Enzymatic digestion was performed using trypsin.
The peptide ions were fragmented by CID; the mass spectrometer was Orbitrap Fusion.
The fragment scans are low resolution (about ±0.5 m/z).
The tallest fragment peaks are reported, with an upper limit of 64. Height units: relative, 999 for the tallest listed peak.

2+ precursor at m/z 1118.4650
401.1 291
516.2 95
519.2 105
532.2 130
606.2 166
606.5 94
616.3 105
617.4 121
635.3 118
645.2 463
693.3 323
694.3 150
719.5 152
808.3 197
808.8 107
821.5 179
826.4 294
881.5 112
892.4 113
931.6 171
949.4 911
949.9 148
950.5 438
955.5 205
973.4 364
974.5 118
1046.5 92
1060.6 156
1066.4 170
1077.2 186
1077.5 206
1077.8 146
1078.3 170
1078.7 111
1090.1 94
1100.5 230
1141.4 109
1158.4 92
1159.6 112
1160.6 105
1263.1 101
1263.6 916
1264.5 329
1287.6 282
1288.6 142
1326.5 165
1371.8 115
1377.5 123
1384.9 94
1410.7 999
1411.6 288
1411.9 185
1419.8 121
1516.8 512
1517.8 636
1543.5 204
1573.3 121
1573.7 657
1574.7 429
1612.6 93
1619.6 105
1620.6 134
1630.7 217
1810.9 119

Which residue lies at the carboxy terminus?
Residue: lysine (K).

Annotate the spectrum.
1410.7 -> y12, 1263.6 -> y11, 949.4 -> y9, 1573.7 -> y13, 645.2 -> b5-H2O, 1574.7 -> y13 isotope, 973.4 -> b7, 1264.5 -> y11 isotope, 693.3 -> y6, 826.4 -> b6, 401.1 -> b3-H2O, 1411.6 -> y12 isotope, 1287.6 -> b9, 1630.7 -> b13, 1077.5 -> y10, 955.5 -> b7-H2O, 1543.5 -> b12, 808.3 -> b6-H2O, 821.5 -> y7, 606.2 -> y5, 1326.5 -> b10-H2O, 694.3 -> y6 isotope, 1288.6 -> b9 isotope, 532.2 -> b4-H2O, 635.3 -> a5, 974.5 -> b7 isotope, 892.4 -> y8, 1159.6 -> b8, 519.2 -> y4

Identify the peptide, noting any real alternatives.
EEC[Carbamidomethyl]MLYFWQGAQSSQDEK
Confidence: confident

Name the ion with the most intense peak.
The ion y12 accounts for m/z 1410.7: the last 12 residues (FWQGAQSSQDEK), charge 1+.

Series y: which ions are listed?
y4, y5, y6, y7, y8, y9, y10, y11, y12 and y13.

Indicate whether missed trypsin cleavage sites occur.
It has none.